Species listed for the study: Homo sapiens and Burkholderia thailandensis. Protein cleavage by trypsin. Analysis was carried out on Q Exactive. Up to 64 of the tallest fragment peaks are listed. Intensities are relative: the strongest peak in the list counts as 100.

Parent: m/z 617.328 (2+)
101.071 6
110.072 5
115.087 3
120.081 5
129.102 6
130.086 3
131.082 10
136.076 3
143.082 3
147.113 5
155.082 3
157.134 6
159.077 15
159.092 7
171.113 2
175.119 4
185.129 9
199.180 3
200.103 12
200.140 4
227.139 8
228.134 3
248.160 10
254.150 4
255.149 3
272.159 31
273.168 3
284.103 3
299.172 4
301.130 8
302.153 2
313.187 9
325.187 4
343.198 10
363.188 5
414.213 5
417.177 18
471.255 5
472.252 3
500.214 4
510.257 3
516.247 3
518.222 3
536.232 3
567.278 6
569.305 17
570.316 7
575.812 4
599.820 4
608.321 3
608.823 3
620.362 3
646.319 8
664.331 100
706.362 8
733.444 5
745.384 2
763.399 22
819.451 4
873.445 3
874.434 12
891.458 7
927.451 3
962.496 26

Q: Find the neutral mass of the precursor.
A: 1232.641 Da, found by subtracting 1.00728 from the m/z and multiplying the difference by 2.

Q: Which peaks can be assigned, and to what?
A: 147.113 [y1], 248.160 [y2], 363.188 [y3], 510.257 [y4], 567.278 [y5], 664.331 [y6], 763.399 [y7], 891.458 [y8], 962.496 [y9], 159.077 [b2], 272.159 [b3], 343.198 [b4], 471.255 [b5], 129.102 [y1-H2O], 130.086 [y1-NH3], 646.319 [y6-H2O], 745.384 [y7-H2O], 873.445 [y8-H2O], 874.434 [y8-NH3], 254.150 [b3-H2O], 325.187 [b4-H2O], 131.082 [a2], 608.321 [precursor-H2O++], 155.082 [int(PG)], 157.134 [int(AI-CO)], 185.129 [int(AI)], 200.103 [int(AQ)], 200.140 [int(QV-CO)], 228.134 [int(QV)], 299.172 [int(AQV)], 302.153 [int(PGF)], 313.187 [int(IAQ)], 417.177 [int(PGFD)], 518.222 [int(PGFDT)], 101.071 [Q immonium], 120.081 [F immonium], 608.823 [precursor-H2O++ 13C]

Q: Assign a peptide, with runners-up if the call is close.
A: SAIAQVPGFDTK
Reliability: 0.99
Next best: none found

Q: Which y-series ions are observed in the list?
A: y1, y2, y3, y4, y5, y6, y7, y8 and y9.

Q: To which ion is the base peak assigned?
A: m/z: 664.331 | Ion: y6 | Description: the last 6 residues (PGFDTK), charge 1+

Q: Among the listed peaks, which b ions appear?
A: b2, b3, b4 and b5.